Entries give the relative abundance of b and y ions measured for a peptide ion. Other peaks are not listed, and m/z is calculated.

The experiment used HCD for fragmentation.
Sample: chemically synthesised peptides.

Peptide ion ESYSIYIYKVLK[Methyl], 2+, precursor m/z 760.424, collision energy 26
(161.128, 8) = y(1), (217.082, 8) = b(2), (274.213, 6) = y(2), (373.281, 5) = y(3), (380.145, 7) = b(3),
(467.177, 11) = b(4), (470.797, 4) = y(7)++, (501.376, 6) = y(4), (527.339, 5) = y(8)++, (570.855, 15) = y(9)++,
(580.261, 4) = b(5), (652.387, 38) = y(10)++, (664.439, 22) = y(5), (695.903, 18) = y(11)++, (743.325, 4) = b(6),
(777.523, 28) = y(6), (856.409, 1) = b(7), (940.587, 100) = y(7), (1053.671, 26) = y(8), (1140.703, 34) = y(9),
(1246.635, 4) = b(10), (1303.766, 8) = y(10), (1359.719, 3) = b(11)

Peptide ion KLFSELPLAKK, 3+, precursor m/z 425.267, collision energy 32
(147.113, 16) = y(1), (242.186, 5) = b(2), (275.208, 24) = y(2), (278.694, 49) = y(5)++, (335.237, 1) = y(6)++,
(346.245, 38) = y(3), (389.255, 11) = b(3), (459.329, 37) = y(4), (476.287, 8) = b(4), (500.297, 1) = b(9)++,
(556.382, 100) = y(5), (605.329, 62) = b(5), (669.466, 4) = y(6), (718.413, 16) = b(6), (798.508, 2) = y(7),
(885.540, 5) = y(8)

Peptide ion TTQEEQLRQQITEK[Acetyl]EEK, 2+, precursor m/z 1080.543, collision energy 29
(147.113, 23) = y(1), (276.155, 66) = y(2), (405.198, 48) = y(3), (575.304, 99) = y(4), (704.346, 57) = y(5),
(786.423, 28) = y(12)++, (805.394, 96) = y(6), (850.944, 43) = y(13)++, (878.447, 17) = b(14)++, (979.495, 26) = y(15)++,
(986.490, 19) = b(8), (1030.019, 19) = y(16)++, (1114.549, 21) = b(9), (1174.595, 22) = y(9), (1242.607, 27) = b(10),
(1330.696, 29) = y(10), (1355.691, 100) = b(11), (1456.739, 46) = b(12), (1585.782, 61) = b(13), (1755.887, 20) = b(14)

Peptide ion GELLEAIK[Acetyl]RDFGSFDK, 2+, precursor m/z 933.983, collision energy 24
(147.113, 29) = y(1), (262.140, 31) = y(2), (300.155, 32) = b(3), (409.208, 23) = y(3), (496.240, 9) = y(4),
(542.282, 8) = b(5), (553.262, 36) = y(5), (663.346, 28) = y(11)++, (700.330, 81) = y(6), (727.867, 10) = y(12)++,
(784.409, 11) = y(13)++, (840.951, 44) = y(14)++, (860.931, 31) = b(15)++, (971.458, 22) = y(8), (1052.610, 12) = b(9),
(1141.564, 22) = y(9), (1167.637, 100) = b(10), (1314.705, 30) = b(11), (1325.685, 26) = y(11), (1371.727, 8) = b(12),
(1454.727, 9) = y(12), (1458.759, 11) = b(13), (1605.827, 12) = b(14), (1720.854, 27) = b(15)

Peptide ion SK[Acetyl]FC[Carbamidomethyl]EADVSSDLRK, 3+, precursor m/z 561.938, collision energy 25
(258.145, 21) = b(2), (353.198, 2) = y(6)++, (402.732, 5) = y(7)++, (405.213, 4) = b(3), (416.298, 3) = y(3),
(495.764, 2) = y(9)++, (560.286, 3) = y(10)++, (565.244, 1) = b(4), (618.357, 3) = y(5), (640.301, 23) = y(11)++,
(694.286, 2) = b(5), (705.389, 10) = y(6), (713.835, 100) = y(12)++, (798.888, 2) = y(13)++, (804.457, 3) = y(7),
(880.351, 6) = b(7), (919.484, 2) = y(8), (1119.564, 1) = y(10)

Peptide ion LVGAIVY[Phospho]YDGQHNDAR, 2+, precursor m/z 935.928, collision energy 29
(175.119, 19) = y(1), (213.160, 15) = b(2), (246.156, 56) = y(2), (270.181, 15) = b(3), (341.218, 65) = b(4),
(361.183, 11) = y(3), (454.302, 48) = b(5), (475.226, 12) = y(4), (553.371, 12) = b(6), (612.285, 18) = y(5),
(709.280, 56) = y(11)++, (765.822, 54) = y(12)++, (797.365, 56) = y(7), (801.341, 17) = y(13)++, (829.852, 87) = y(14)++,
(879.386, 43) = y(15)++, (912.392, 36) = y(8), (1075.455, 64) = y(9), (1318.485, 90) = y(10), (1417.553, 100) = y(11),
(1530.637, 21) = y(12), (1658.696, 14) = y(14)

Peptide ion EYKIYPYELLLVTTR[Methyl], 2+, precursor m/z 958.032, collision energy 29
(189.135, 3) = y(1), (293.113, 4) = b(2), (391.230, 3) = y(3), (421.208, 16) = b(3), (490.298, 2) = y(4),
(534.292, 41) = b(4), (603.382, 3) = y(5), (609.858, 2) = y(10)++, (691.390, 4) = y(11)++, (697.356, 30) = b(5),
(716.466, 3) = y(6), (811.979, 12) = y(13)++, (829.551, 6) = y(7), (893.511, 4) = y(14)++, (1121.656, 5) = y(9),
(1218.709, 100) = y(10), (1381.773, 50) = y(11), (1494.857, 16) = y(12)

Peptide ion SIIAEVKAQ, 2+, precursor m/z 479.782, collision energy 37
(147.076, 14) = y(1), (201.123, 100) = b(2), (218.114, 16) = y(2), (314.207, 13) = b(3), (346.208, 88) = y(3),
(385.245, 13) = b(4), (445.277, 46) = y(4), (574.320, 32) = y(5), (645.357, 60) = y(6), (758.441, 15) = y(7)

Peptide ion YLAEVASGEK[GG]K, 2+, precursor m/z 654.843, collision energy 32
(147.113, 3) = y(1), (277.155, 64) = b(2), (348.192, 27) = b(3), (389.251, 32) = y(2), (416.730, 2) = y(7)++,
(477.234, 17) = b(4), (481.251, 1) = y(8)++, (516.770, 3) = y(9)++, (518.293, 4) = y(3), (573.312, 2) = y(10)++,
(575.315, 23) = y(4), (576.303, 5) = b(5), (647.340, 1) = b(6), (662.347, 54) = y(5), (733.384, 89) = y(6),
(734.372, 16) = b(7), (832.452, 55) = y(7), (961.495, 39) = y(8), (1032.532, 100) = y(9), (1145.616, 7) = y(10)

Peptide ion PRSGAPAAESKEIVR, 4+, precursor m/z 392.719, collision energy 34
(171.100, 3) = b(3)++, (175.119, 100) = y(1), (199.611, 10) = b(4)++, (235.130, 2) = b(5)++, (254.161, 14) = b(2),
(274.187, 13) = y(2), (283.656, 13) = b(6)++, (322.708, 3) = y(5)++, (341.193, 5) = b(3), (366.224, 12) = y(6)++,
(367.208, 8) = y(10)+++, (387.271, 26) = y(3), (398.215, 44) = b(4), (430.745, 6) = y(7)++, (466.264, 18) = y(8)++,
(469.252, 77) = b(5), (501.783, 19) = y(9)++, (516.314, 56) = y(4), (550.309, 6) = y(10)++, (566.305, 6) = b(6),
(637.342, 7) = b(7), (644.409, 14) = y(5), (708.379, 3) = b(8), (731.441, 32) = y(6), (860.484, 15) = y(7),
(931.521, 10) = y(8), (1002.558, 7) = y(9)